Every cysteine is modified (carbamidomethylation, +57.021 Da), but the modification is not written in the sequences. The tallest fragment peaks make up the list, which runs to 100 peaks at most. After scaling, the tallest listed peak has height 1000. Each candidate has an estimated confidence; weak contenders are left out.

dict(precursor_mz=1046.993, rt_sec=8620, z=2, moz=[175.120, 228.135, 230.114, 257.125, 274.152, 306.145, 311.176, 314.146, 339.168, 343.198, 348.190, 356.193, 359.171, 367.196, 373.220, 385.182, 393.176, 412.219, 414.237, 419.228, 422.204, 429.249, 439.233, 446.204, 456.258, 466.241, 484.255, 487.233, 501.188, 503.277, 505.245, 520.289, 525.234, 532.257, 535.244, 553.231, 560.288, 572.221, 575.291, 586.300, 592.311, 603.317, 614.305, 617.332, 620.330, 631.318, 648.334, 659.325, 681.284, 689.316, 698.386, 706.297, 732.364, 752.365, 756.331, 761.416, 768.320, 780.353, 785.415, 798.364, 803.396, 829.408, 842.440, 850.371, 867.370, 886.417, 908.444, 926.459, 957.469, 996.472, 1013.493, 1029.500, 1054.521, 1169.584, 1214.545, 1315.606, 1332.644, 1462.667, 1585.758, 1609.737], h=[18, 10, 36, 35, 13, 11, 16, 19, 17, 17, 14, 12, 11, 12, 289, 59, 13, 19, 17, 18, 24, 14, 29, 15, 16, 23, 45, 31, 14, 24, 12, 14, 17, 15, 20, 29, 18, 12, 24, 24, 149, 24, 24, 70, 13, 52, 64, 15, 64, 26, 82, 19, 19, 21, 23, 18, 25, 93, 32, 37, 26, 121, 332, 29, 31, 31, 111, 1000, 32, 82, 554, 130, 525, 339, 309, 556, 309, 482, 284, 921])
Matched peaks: 175.120: y1; 373.220: y3; 698.386: y6; 785.415: y7; 842.440: y8; 957.469: y9; 1054.521: y10; 1214.545: y11; 1315.606: y12; 1462.667: y13; 1609.737: y14; 257.125: b3; 385.182: b4; 484.255: b5; 631.318: b6; 356.193: y3-NH3; 466.241: b5-H2O; 456.258: a5; 228.135: int. QV; 314.146: int. GQQ
What it could be:
* AGQQVFFTCPDGSPLDPTR: 99%
Elemental formula: C91H137N25O30S; Intensity explained: 47%; Bond coverage: 13 of 18; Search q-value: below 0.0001; Observed mass: 2091.971 Da; Order not shown by the fragments: A1-Q3, P14-D16, P17-T18

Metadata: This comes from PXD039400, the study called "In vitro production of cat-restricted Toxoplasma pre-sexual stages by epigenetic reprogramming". The study's record names Homo sapiens and Toxoplasma gondii RH. Experimental condition: strain: RH AP2XII-1 mAID / AP2XI-2 mAID; material: infected human foreskin fibroblast cells; genotype: AP2XII-1 and AP2XI-2 conditional double knockdown (auxin-inducible degron); treatment: indole-3-acetic acid (AP2 depletion); time: 48 h; medium: DMEM with 10% fetal bovine serum. Proteins were proteolysed with trypsin. The instrument was Q Exactive HF.